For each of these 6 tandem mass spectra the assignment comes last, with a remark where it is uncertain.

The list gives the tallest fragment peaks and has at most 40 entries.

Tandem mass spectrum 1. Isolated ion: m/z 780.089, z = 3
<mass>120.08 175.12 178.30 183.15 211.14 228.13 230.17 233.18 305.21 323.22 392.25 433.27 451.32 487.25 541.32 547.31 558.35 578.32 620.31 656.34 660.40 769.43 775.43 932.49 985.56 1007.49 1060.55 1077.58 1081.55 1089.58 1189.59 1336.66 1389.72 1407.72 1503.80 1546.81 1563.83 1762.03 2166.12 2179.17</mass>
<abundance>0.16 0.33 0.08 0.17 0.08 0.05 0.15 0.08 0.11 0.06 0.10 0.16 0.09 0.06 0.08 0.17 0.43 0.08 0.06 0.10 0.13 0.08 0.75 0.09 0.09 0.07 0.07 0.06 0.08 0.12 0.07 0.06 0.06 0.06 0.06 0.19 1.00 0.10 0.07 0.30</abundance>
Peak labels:
120.08	F immonium
175.12	y1+
183.15	int(PL-CO)
211.14	int(PL)
228.13	int(NL)
305.21	tag ion
433.27	b1+
487.25	int(PLFE)
541.32	y4-NH3+
547.31	b2+
558.35	y4+
656.34	y5-NH3+
660.40	b3+
769.43	y6-NH3+
775.43	b4+
932.49	y7-NH3+
985.56	b6+
1060.55	y8-NH3+
1077.58	y8+
1189.59	y9-NH3+
1336.66	y10-NH3+
1546.81	y12-NH3+
1563.83	y12+
What it could be:
* [TMTpro]-QNLDPLFEQYIN[Deamidated]NLRR (confidence 99%)

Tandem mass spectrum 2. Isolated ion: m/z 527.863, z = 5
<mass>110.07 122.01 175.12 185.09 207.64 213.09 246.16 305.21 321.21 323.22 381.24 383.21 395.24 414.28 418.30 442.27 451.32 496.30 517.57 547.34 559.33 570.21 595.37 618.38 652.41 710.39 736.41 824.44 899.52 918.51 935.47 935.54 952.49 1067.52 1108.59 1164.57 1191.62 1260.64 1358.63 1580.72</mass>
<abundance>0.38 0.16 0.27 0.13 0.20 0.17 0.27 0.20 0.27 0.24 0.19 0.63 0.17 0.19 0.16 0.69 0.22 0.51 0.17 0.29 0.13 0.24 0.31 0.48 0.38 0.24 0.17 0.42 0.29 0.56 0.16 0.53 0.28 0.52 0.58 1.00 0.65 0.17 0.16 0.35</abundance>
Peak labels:
110.07	H immonium
175.12	y1+
185.09	int(PD-CO)
213.09	int(PD)
246.16	y2+
305.21	tag ion
383.21	y3+
395.24	b4++
414.28	a1+
442.27	b1+
496.30	y4+
570.21	int(PDQND)
595.37	y5+
652.41	b3+
710.39	y6+
824.44	y7+
918.51	b5+
935.47	y8-NH3+
952.49	y8+
1067.52	y9+
1108.59	b6+
1164.57	y10+
1191.62	b7-H2O+
1358.63	b8+
What it could be:
* [+304.2071]-HPLHEW[+3.9949]TC[+45.9877]LPDQNDVIHAR (confidence 40%)
* something else (confidence 60%)

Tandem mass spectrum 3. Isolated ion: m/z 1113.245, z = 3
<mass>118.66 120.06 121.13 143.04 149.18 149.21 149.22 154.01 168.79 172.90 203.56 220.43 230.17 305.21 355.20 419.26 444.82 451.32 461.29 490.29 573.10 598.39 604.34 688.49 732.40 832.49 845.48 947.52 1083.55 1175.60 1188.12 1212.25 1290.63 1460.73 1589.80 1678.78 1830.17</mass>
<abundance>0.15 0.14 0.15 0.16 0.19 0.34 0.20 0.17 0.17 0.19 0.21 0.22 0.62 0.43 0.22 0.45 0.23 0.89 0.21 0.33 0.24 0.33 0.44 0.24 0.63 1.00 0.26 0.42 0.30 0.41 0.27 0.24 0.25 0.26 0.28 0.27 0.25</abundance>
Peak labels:
305.21	tag ion
419.26	b1+
451.32	y1+
490.29	b2+
598.39	y2+
604.34	b3+
732.40	b4+
832.49	y4+
845.48	b5+
947.52	y5+
1175.60	b8+
What it could be:
* [TMTpro]-NANQIQSDNVYK[TMTpro]DEYN[Deamidated]SFFK[TMTpro] (confidence 85%)
* [TMTpro]-NANQIQSDN[Deamidated]VYK[TMTpro]DEYNSFFK[TMTpro] (confidence 5%)

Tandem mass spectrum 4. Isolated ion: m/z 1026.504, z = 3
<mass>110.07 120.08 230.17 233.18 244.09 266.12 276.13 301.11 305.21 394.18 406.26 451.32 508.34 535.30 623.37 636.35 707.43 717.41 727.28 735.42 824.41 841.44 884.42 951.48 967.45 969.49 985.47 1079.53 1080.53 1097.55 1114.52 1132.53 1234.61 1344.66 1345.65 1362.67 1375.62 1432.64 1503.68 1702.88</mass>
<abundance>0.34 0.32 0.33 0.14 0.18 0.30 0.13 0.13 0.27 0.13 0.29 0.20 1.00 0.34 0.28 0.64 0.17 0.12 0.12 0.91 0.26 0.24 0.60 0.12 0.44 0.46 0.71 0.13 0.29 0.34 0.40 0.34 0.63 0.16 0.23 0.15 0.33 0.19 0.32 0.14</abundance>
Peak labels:
110.07	H immonium
120.08	F immonium
244.09	int(QD)
266.12	int(QH)
276.13	int(FQ)
301.11	int(QDG)
305.21	tag ion
394.18	int(QHQ)
406.26	b1+
451.32	y1+
508.34	y2+
535.30	b2+
623.37	y3+
636.35	b3+
707.43	a4+
717.41	b4-H2O+
735.42	b4+
824.41	y4-NH3+
841.44	y4+
884.42	b5+
951.48	y5-H2O+
967.45	b6-H2O+
969.49	y5+
985.47	b6+
1080.53	y6-NH3+
1097.55	y6+
1114.52	b7-H2O+
1132.53	b7+
1234.61	y7+
1344.66	y8-H2O+
1345.65	y8-NH3+
1362.67	y8+
1375.62	b9+
1432.64	b10+
1503.68	b11+
1702.88	y12+
What it could be:
* [+304.2071]-TETVC[+45.9877]TFQDGALVQHQQW[+31.9898]DGK[+304.2071] (confidence 40%)
* something else (confidence 60%)

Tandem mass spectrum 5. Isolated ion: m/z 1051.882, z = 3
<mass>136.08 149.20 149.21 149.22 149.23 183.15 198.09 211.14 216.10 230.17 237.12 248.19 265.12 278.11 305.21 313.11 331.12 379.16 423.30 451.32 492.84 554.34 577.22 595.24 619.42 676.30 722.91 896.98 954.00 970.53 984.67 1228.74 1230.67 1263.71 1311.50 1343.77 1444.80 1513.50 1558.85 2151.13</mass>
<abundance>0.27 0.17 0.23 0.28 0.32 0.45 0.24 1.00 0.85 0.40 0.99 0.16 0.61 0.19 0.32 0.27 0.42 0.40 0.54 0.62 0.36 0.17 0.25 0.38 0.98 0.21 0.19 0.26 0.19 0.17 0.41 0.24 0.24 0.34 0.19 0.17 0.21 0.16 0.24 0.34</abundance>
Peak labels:
136.08	Y immonium
183.15	int(PL-CO)
198.09	int(NT-H2O)
211.14	int(PL)
216.10	int(NT)
237.12	a2+
265.12	b2+
278.11	int(YN)
305.21	tag ion
313.11	int(NTD-H2O)
331.12	int(NTD)
379.16	b3+
423.30	int(PLVL)
451.32	y1+
492.84	y3++
554.34	int(PLVLM)
577.22	b5-H2O+
595.24	b5+
676.30	b6-H2O+
722.91	y7++
896.98	y10++
954.00	y11++
984.67	y3+
1228.74	y5+
1230.67	y16++
1343.77	y6+
1444.80	y7+
1558.85	y8+
2151.13	y13+
What it could be:
* TYNTDVPLVLMNSFNTDEDTK[TMTpro]K[TMTpro] (confidence 99%)

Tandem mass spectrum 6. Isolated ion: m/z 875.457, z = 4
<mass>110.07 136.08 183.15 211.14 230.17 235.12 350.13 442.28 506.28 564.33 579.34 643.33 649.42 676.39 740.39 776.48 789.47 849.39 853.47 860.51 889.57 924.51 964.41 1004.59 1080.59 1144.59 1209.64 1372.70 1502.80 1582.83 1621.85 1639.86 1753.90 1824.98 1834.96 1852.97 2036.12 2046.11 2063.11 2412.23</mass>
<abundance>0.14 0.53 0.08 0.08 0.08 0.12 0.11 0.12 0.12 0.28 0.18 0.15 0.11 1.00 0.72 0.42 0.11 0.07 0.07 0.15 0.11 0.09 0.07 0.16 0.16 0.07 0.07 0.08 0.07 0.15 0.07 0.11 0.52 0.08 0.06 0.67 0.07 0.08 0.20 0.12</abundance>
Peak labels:
110.07	H immonium
136.08	Y immonium
183.15	int(PI-CO)
211.14	int(PI)
235.12	int(PH)
350.13	int(YEG)
442.28	y4-CH4SO+
506.28	y4+
564.33	b3+
579.34	y5-CH4SO+
643.33	y5+
676.39	y6-CH4SO+
740.39	y6+
776.48	b5+
789.47	y7-CH4SO+
853.47	y7+
860.51	y8-CH4SO+
889.57	b6+
924.51	y8+
1004.59	b7+
1080.59	y10-CH4SO+
1144.59	y10+
1209.64	y11-CH4SO+
1372.70	y12-CH4SO+
1502.80	b13+
1582.83	y14-CH4SO+
1621.85	b14-H2O+
1639.86	b14+
1753.90	b15+
1824.98	a16+
1834.96	b16-H2O+
1852.97	b16+
2063.11	b18+
2412.23	b21+
What it could be:
* [TMTpro]-TTGIVLDSGD[Dehydrated]GVTHNVPIYEGYALPHAIM[Oxidation]R (confidence 45%)
* [TMTpro]-TTGIVLDS[Dehydrated]GDGVTHNVPIYEGYALPHAIM[Oxidation]R (confidence 25%)
* [TMTpro]-TTGIVLDSGDGVT[Dehydrated]HNVPIYEGYALPHAIM[Oxidation]R (confidence 15%)
* something else (confidence 15%)
The doubt is over which residue is modified.

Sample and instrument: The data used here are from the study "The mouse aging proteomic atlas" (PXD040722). The sample originates from Mus musculus. Protein cleavage by trypsin. The measurements were made on Orbitrap Fusion Lumos.